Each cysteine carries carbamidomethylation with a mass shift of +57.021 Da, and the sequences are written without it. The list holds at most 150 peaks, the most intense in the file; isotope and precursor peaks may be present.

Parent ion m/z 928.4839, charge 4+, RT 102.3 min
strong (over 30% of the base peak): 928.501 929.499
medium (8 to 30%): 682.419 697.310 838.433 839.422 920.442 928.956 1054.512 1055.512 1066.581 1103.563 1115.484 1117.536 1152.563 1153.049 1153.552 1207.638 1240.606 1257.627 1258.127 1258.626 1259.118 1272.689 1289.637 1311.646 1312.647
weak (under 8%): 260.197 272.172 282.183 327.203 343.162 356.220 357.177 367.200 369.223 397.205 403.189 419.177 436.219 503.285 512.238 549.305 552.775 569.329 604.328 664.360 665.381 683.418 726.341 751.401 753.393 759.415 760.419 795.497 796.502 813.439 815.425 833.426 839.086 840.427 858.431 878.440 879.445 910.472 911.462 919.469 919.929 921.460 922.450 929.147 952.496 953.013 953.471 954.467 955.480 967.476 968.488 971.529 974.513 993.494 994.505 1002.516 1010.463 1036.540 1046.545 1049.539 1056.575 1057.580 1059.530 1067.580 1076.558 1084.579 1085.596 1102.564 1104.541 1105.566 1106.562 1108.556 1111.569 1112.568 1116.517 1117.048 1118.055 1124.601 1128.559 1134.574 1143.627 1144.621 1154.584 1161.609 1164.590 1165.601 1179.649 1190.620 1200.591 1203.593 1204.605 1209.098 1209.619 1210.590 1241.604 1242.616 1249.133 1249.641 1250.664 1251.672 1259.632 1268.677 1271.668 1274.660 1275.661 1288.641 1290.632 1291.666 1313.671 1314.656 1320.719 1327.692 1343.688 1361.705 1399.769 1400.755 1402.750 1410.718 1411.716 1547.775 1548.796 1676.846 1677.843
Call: LEILNVLSDSLPLADDVDLQHVASVTDSFTGADLK (confidence 0.99)
Molecular formula: C163H264N40O58
Calculated monoisotopic mass: 3709.8938 Da
Precursor error: +3.4 ppm
Bond coverage: 21 of 34
Protein's organism: Homo sapiens
Peak annotations: y(2) at 260.20, internal PLA at 282.18, internal LNV at 327.20, b(3) at 356.22, internal DLQ at 357.18, y(7)-H2O++ at 367.20, y(5) at 503.29, internal PLADD at 512.24, y(6) at 604.33, b(6)-NH3 at 665.38, b(6) at 682.42, b(6) iso1 at 683.42, y(7) at 751.40, b(7) at 795.50, b(7) iso1 at 796.50, y(8) at 838.43, y(18)++ at 952.50, y(9) at 953.47, y(9) iso1 at 954.47, y(19)-NH3++ at 993.49, y(10) at 1054.51, y(10) iso1 at 1055.51, y(20)++ at 1059.53, b(10)-H2O at 1066.58, b(10)-H2O iso1 at 1067.58, b(10) at 1084.58, y(21)++ at 1117.05, y(22)++ at 1152.56, b(11)-H2O at 1179.65, y(23)-NH3++ at 1200.59, y(23)++ at 1209.10, y(12) at 1240.61, y(12) iso1 at 1241.60, y(12) iso2 at 1242.62, y(24)-NH3++ at 1249.13, y(24)-NH3++ iso1 at 1249.64, y(24)++ at 1257.63, y(24)++ iso1 at 1258.13, y(24)++ iso2 at 1258.63, y(24)++ iso3 at 1259.12, y(13) at 1311.65, y(13) iso1 at 1312.65, b(25)-NH3++ at 1320.72, y(14) at 1410.72, y(14) iso1 at 1411.72, y(15) at 1547.78

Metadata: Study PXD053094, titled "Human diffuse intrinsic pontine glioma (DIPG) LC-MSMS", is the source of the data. Organism(s): Homo sapiens. The proteins were cleaved with trypsin. Tandem mass spectra were obtained on Q Exactive HF by means of HCD fragmentation.